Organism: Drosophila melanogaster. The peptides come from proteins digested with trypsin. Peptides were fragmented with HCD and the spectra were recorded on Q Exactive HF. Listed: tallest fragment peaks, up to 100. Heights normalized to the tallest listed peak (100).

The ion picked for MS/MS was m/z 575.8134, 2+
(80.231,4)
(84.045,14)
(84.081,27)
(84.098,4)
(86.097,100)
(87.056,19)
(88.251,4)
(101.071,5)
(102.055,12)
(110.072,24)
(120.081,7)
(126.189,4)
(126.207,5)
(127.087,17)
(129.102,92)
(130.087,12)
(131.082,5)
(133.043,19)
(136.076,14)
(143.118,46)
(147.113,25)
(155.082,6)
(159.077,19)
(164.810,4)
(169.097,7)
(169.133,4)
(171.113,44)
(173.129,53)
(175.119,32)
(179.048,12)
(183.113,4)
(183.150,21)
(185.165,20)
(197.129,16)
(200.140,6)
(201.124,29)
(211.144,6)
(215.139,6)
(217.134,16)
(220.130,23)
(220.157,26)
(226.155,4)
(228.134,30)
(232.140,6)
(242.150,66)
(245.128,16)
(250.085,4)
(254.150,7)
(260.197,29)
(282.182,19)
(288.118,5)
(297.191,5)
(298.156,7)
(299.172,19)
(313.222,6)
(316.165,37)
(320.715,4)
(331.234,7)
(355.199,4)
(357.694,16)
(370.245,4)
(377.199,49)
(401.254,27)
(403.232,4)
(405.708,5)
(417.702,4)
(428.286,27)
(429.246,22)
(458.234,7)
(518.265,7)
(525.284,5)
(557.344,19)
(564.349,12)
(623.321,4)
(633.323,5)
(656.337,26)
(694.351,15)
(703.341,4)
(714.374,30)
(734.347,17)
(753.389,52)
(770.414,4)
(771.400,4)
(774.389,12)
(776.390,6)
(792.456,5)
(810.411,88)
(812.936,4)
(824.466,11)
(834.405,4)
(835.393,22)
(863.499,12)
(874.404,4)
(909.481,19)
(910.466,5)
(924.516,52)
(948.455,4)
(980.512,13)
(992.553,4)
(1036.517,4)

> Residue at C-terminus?
Residue: arginine (R).

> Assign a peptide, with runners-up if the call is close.
AVAVGPPTPEGR (confidence 99%)

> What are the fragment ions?
y1 175.119, y2 232.140, y4 458.234, y6 656.337, y7 753.389, y7^2 377.199, y8 810.411, y8^2 405.708, y9 909.481, y10 980.512, b2 171.113, b3 242.150, a2 143.118, int(AVG) 228.134, int(VGP) 254.150, imm. E-18 84.045, imm. E 102.055

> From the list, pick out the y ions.
y1, y2, y4, y6, y7, y8, y9 and y10.

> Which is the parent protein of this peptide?
Phospholipase A2 activating protein homolog (Plap, Q9GUB1), residues 23 to 34.

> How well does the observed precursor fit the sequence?
Theory gives m/z 575.8144; the error is then -1.7 ppm.